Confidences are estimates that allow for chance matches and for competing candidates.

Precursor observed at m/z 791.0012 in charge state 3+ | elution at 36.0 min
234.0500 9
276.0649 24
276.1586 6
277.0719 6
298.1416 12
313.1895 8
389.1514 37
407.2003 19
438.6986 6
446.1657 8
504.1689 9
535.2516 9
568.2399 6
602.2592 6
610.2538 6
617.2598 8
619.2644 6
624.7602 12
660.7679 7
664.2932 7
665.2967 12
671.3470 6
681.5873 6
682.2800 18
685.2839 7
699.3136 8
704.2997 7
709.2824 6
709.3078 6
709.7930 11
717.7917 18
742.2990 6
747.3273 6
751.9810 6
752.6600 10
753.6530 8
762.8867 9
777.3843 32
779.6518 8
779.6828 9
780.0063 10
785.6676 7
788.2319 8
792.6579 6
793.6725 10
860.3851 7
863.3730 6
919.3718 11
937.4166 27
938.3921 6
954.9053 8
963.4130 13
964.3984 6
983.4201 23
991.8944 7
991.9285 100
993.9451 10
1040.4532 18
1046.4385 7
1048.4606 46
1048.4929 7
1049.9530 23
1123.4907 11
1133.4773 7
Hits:
* DC(cam)IGSNTKEENEAC(cam)LDQMEK (prob. 90%)
Modified residues: carbamidomethylation on C2 and carbamidomethylation on C14 | Monoisotopic mass: 2369.9774 Da | Matched intensity: 44% | Backbone bonds with an ion: 10 of 19 | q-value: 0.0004 | Residues whose order the peaks leave open: S5-K8, E12-D16, E19-K20
Fragment annotation:
m/z 276.16: y(2)
m/z 407.20: y(3)
m/z 535.25: y(4)
m/z 1123.49: y(9)
m/z 619.26: y(10)²⁺
m/z 963.41: y(16)²⁺
m/z 991.93: y(17)²⁺
m/z 1048.46: y(18)²⁺
m/z 699.31: y(18)³⁺
m/z 752.66: y(19)³⁺
m/z 276.06: b(2)
m/z 389.15: b(3)
m/z 446.17: b(4)
m/z 438.70: b(8)²⁺
m/z 624.76: b(11)²⁺
m/z 610.25: y(10)-H2O²⁺
m/z 954.91: y(16)-NH3²⁺
m/z 983.42: y(17)-NH3²⁺

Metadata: The sample was sourced from Adineta vaga. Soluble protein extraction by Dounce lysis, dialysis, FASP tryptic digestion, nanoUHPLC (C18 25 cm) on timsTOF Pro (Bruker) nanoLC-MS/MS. Experimental condition: material: whole animal soluble protein extract. Enzymatic digestion was performed using trypsin. MS instrument: timsTOF Pro.